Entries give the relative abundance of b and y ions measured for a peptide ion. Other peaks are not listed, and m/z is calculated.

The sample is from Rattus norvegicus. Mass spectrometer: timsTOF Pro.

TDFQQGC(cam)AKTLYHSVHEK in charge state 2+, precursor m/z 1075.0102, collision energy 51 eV
413.2143   80 y3
492.2089   41 b4
512.2827   52 y4
599.3148   48 y5
620.2675   80 b5
736.3737   73 y6
899.4370   54 y7
1012.5211   54 y8
1036.4517   25 b9
1113.5687   58 y9
1472.7314   25 y12
1529.7529   100 y13
1657.8115   12 y14

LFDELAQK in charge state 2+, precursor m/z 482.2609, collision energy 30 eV
261.1598   59 b2
275.1714   60 y2
346.2085   37 y3
376.1867   64 b3
459.2926   59 y4
505.2293   6 b4
588.3351   100 y5
618.3134   40 b5
703.3621   92 y6
850.4305   97 y7

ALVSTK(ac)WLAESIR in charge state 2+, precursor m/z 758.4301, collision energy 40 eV
185.1284   11 b2
284.1969   15 b3
288.2030   12 y2
371.2289   14 b4
375.2350   30 y3
472.2766   10 b5
504.2776   26 y4
575.3148   69 y5
642.3821   31 b6
688.3988   72 y6
828.4614   15 b7
874.4781   100 y7
941.5455   13 b8
1012.5826   4 b9
1044.5836   28 y8
1145.6313   10 y9
1232.6633   25 y10
1331.7318   13 y11

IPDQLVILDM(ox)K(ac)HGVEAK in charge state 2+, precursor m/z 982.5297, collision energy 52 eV
211.1441   65 b2
446.2609   65 y4
454.2296   100 b4
503.2824   31 y5
567.3137   74 b5
640.3413   56 y6
666.3821   88 b6
779.4662   41 b7
810.4468   31 y7
892.5502   32 b8
957.4822   31 y8
1007.5771   34 b9
1072.5092   26 y9
1185.5933   7 y10
1298.6772   37 y11
1324.7181   21 b11
1397.7457   30 y12

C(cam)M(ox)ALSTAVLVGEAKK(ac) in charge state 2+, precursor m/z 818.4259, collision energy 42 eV
308.0733   53 b2
317.2183   55 y2
379.1104   100 b3
388.2554   65 y3
492.1945   38 b4
517.2980   37 y4
574.3195   52 y5
579.2265   48 b5
673.3879   38 y6
680.2742   43 b6
751.3113   34 b7
786.4720   85 y7
850.3798   48 b8
885.5404   64 y8
956.5775   15 y9
963.4638   50 b9
1057.6252   41 y10
1062.5322   18 b10
1144.6572   8 y11
1328.7784   34 y13

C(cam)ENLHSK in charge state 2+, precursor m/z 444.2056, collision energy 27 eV
371.2037   65 y3
404.1234   22 b3
484.2878   8 y4
598.3307   100 y5
654.2664   34 b5
727.3734   40 y6
741.2985   58 b6

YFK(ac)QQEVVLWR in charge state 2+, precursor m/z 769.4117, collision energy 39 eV
361.1983   100 y2
474.2823   56 y3
481.2445   59 b3
573.3508   37 y4
609.3031   45 b4
672.4191   54 y5
737.3617   26 b5
801.4617   14 y6
866.4043   77 b6
929.5203   43 y7
965.4727   35 b7
1057.5789   48 y8
1064.5411   27 b8
1227.6844   23 y9

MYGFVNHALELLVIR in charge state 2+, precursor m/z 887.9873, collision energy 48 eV
288.2030   47 y2
295.1111   54 b2
352.1326   34 b3
387.2714   75 y3
499.2010   25 b4
500.3555   88 y4
598.2694   60 b5
613.4396   72 y5
849.3712   55 b7
855.5662   100 y7
926.6033   22 y8
1063.6622   70 y9
1177.7052   46 y10
1275.6190   9 b11

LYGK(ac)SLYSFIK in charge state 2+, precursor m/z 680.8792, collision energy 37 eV
260.1969   34 y2
277.1547   89 b2
334.1761   76 b3
407.2653   56 y3
494.2973   74 y4
504.2816   36 b4
591.3137   49 b5
657.3607   47 y5
770.4447   51 y6
857.4767   69 y7
954.4931   44 b8
1027.5823   59 y8
1084.6038   100 y9
1247.6670   39 y10

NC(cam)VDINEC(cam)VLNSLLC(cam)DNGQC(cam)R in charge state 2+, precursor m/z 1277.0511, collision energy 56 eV
275.0808   82 b2
335.1496   94 y2
374.1493   92 b3
463.2082   73 y3
489.1762   32 b4
520.2296   13 y4
602.2603   100 b5
634.2726   66 y5
716.3032   78 b6
749.2995   95 y6
909.3301   29 y7
1022.4142   51 y8
1217.5289   66 b10
1222.5303   30 y10
1449.6573   60 y12
1644.7720   44 b14

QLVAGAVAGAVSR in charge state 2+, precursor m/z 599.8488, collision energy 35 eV
242.1499   64 b2
341.2183   34 b3
361.2194   32 y3
432.2565   47 y4
469.2769   56 b5
489.2780   82 y5
540.3140   11 b6
560.3151   89 y6
639.3824   11 b7
659.3835   72 y7
710.4196   20 b8
937.5466   28 b11
957.5476   100 y11
1070.6317   13 y12